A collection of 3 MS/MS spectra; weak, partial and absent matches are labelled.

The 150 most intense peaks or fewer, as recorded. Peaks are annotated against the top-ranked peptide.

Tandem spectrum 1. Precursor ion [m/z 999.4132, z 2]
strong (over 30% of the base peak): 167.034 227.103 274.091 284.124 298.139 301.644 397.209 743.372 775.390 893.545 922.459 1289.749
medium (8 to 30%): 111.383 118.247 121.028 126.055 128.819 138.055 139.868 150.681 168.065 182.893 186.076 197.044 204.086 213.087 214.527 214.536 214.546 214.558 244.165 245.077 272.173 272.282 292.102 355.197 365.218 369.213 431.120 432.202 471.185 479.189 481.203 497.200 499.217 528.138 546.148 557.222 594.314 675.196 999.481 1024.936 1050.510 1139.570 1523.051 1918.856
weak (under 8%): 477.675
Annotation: y2 at 272.17, y3 at 432.20, y6 at 775.39, y7 at 922.46, y8 at 1050.51, b4 at 431.12, b5 at 546.15, b6 at 675.20, b5-18 at 528.14
Rank 1: C[+39.9949]ADTDEC[+57.0215]IQFPFVC[+57.0215]PR
Estimated confidence: likely, 70%
Precursor neutral mass: 1996.812 Da

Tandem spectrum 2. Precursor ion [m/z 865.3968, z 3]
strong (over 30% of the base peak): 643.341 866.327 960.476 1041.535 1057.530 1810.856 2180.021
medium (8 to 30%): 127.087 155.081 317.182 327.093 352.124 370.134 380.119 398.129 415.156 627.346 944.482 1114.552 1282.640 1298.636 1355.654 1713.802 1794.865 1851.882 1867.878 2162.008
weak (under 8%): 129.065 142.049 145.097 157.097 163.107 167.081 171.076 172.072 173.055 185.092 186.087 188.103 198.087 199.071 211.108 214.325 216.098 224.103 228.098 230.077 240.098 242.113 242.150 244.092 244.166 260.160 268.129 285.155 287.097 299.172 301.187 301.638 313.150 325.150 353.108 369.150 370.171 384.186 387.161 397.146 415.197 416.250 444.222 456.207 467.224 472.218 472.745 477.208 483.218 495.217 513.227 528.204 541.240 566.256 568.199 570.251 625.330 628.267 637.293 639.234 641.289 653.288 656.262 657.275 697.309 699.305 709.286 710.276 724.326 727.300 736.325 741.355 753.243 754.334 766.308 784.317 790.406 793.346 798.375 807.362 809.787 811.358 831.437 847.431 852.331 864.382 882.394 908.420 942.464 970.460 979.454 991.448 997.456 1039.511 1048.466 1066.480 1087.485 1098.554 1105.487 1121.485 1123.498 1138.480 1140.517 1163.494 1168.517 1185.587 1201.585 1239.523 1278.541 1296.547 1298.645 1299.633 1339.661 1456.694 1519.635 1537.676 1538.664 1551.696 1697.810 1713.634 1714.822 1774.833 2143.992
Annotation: y2 at 260.16, y3 at 317.18, y4 at 416.25, y7 at 643.34, y8 at 790.41, y9 at 847.43, y10 at 960.48, y11 at 1057.53, y12 at 1114.55, y13 at 1201.59, y14 at 1298.64, y15 at 1355.65, y16 at 1456.69, y19 at 1713.80, y20 at 1810.86, y21 at 1867.88, y25 at 2180.02, b2 at 172.07, b3 at 287.10, b5 at 415.16, b6 at 528.20, b8 at 656.26, b9 at 727.30, b10 at 784.32, b14 at 1138.48, b15 at 1239.52, b16 at 1296.55, y2-18 at 242.15, y3-18 at 299.17, y25-18 at 2162.01, b4-17 at 327.09, b5-18 at 397.15, b5-17 at 398.13, b7-17 at 568.20, b8-17 at 639.23, b9-18 at 709.29, b9-17 at 710.28, b10-18 at 766.31, b16-18 at 1278.54, b19-18 at 1519.64, a5 at 387.16, a8 at 628.27, a9 at 699.31, int GP-28 at 127.09, int GA at 129.07, int GP at 155.08, int GV at 157.10, int P[+15.9949]G at 171.08, int DG at 173.06, int AP[+15.9949] at 185.09, int PP[+15.9949] at 211.11, int P[+15.9949]GG at 228.10, int ND at 230.08, int GAP[+15.9949] at 242.11, int DGA at 244.09, int GPP[+15.9949] at 268.13, int AP[+15.9949]GA at 313.15, int GPP[+15.9949]G at 325.15, int P[+15.9949]GAAG at 370.17, int P[+15.9949]GGVG at 384.19, int PP[+15.9949]GF at 415.20, int PP[+15.9949]GST at 456.21, int P[+15.9949]GAAGP at 467.22, int PP[+15.9949]GSTG at 513.23, y14 isotope at 1299.63
Rank 1: GNDGAP[+15.9949]GAAGPP[+15.9949]GSTGPSGPP[+15.9949]GFP[+15.9949]GGVGP[+15.9949]K
Estimated confidence: toss-up, 40%
Alternatives: GNDGAP[+15.9949]GAAGPP[+15.9949]GSTGPSGP[+15.9949]PGFP[+15.9949]GGVGP[+15.9949]K, long shot, 30%
Precursor neutral mass: 2593.169 Da

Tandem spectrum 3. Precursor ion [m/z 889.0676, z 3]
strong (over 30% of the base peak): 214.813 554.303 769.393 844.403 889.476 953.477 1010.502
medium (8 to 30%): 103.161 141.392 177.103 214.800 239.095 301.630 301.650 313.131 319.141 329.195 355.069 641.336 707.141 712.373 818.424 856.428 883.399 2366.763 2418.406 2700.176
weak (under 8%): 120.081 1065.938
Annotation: y3 at 329.20, y6 at 554.30, y7 at 641.34, y8 at 712.37, y9 at 769.39, y10 at 856.43, y11 at 953.48, y12 at 1010.50, y20^2+ at 883.40, b3 at 319.14, a2 at 177.10, imm F at 120.08
Rank 1: GFNGP[+15.9949]SGPP[+15.9949]GPP[+15.9949]GSSGEQGPSGASGPAGPR
Estimated confidence: long shot, 15%
Alternatives: GFNGPSGP[+15.9949]P[+15.9949]GPP[+15.9949]GSSGEQGPSGASGPAGPR, long shot, 15%
Precursor neutral mass: 2664.181 Da

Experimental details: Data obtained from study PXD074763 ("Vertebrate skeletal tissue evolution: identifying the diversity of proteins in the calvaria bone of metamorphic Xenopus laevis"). The sample was prepared from Xenopus laevis. Stage NF60 calvaria cleaned with collagenase/trypsin and dried, chondroitinase-treated, then extracted sequentially with 4 M guanidine (E1) and 0.5 M EDTA (E2). SP3 cleanup and trypsin digestion, reversed-phase nanoLC on UltiMate 3000 with Q Exactive HF-X, HCD. Recorded for this sample: material: calvaria bone (frontoparietal); time: stage NF60 (metamorphic tadpole). Digest: trypsin. Instrument used: Q Exactive HF-X. Fragment peaks have been charge-reduced to 1+ wherever their charge could be determined.